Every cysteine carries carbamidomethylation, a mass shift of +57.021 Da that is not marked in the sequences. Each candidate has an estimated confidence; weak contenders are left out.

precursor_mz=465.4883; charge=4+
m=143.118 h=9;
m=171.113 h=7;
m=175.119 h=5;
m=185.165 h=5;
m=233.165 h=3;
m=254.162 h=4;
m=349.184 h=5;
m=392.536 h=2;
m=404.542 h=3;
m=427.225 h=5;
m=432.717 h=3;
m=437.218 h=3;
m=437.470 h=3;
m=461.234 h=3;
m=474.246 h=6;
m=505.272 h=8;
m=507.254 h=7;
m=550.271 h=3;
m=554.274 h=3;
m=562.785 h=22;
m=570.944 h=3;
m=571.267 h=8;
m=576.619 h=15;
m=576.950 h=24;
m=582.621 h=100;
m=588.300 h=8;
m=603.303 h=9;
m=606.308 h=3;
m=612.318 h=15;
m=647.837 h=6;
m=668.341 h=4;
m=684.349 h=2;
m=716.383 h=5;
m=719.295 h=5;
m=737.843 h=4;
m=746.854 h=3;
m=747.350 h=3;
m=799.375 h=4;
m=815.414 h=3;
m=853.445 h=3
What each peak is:
175.119  y1
349.184  y3
507.254  y5
474.246  y8^2
588.300  y10^2
392.536  y10^3
746.854  y12^2
550.271  y13^3
582.621  y14^3
437.218  y14^4
684.349  b5
737.843  y12-18^2
668.341  b10-17^2
461.234  precursor-17^4
254.162  internal-PR
571.267  internal-PRW[Oxidation]D
799.375  internal-PRW[Oxidation]DLD
437.470  y14^4 13C
747.350  y12^2 13C
Leading candidate: IPRW[Oxidation]DLDRFHGTSSR
How sure: 70%
Competing matches: something else (confidence 30%)
Measured neutral mass: 1857.924 Da

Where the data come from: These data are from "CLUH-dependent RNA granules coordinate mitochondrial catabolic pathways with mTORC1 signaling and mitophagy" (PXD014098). Sample from Mus musculus. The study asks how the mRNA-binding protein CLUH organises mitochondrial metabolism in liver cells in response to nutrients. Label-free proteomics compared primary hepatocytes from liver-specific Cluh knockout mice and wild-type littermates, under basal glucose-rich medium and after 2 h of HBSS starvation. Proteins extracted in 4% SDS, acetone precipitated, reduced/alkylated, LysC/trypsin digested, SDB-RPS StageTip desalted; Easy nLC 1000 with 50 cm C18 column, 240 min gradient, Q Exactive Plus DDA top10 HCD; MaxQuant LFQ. Conditions of this sample: material: primary hepatocytes; genotype: liver-specific Cluh knockout. Protease for the digest: trypsin. Fragmentation was carried out by HCD.